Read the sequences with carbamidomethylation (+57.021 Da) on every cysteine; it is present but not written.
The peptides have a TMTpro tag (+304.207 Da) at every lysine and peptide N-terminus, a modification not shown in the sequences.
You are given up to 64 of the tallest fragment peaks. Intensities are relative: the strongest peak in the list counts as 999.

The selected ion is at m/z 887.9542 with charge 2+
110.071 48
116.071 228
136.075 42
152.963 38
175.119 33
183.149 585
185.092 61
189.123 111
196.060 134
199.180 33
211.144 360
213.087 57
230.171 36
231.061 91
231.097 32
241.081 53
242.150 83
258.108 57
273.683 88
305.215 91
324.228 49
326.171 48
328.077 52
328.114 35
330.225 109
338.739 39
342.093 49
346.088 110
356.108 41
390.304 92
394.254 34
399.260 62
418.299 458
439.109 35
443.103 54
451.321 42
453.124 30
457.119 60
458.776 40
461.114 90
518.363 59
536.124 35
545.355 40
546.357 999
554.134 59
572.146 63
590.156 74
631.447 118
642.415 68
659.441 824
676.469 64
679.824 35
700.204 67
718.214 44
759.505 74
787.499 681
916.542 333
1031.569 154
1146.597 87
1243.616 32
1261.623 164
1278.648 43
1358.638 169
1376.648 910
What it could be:
1. LQLQEDDDDPLIG | near certain, 99%
PTMs: only the fixed ones; Mass error: -1.1 ppm; Backbone bonds with an ion: 10 of 12; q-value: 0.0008; Organism: Homo sapiens; Observed mass: 1773.894 Da; Order not shown by the fragments: P10-L11, I12-G13
Fragment matches: 183.15 (internal-PL-CO); 185.09 (internal-DP-CO); 189.12 (y2); 211.14 (internal-PL); 213.09 (internal-DP); 231.06 (internal-DD); 242.15 (internal-QL); 258.11 (internal-QE); 305.22 (tag ion); 324.23 (internal-PLI); 326.17 (internal-DPL); 328.11 (internal-DDP); 346.09 (internal-DDD); 390.30 (a1); 399.26 (y4); 418.30 (b1); 461.11 (internal-DDDD); 518.36 (a2); 546.36 (b2); 631.45 (a3); 642.42 (b3-NH3); 659.44 (b3); 759.51 (a4); 787.50 (b4); 916.54 (b5); 1031.57 (b6); 1146.60 (b7); 1243.62 (b8-H2O); 1261.62 (b8); 1358.64 (b9-H2O); 1376.65 (b9)

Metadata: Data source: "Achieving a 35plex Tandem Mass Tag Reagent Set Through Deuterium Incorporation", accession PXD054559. This sample is of Homo sapiens origin. Sample conditions: material: cells. The protease here was trypsin. Fragmentation by HCD.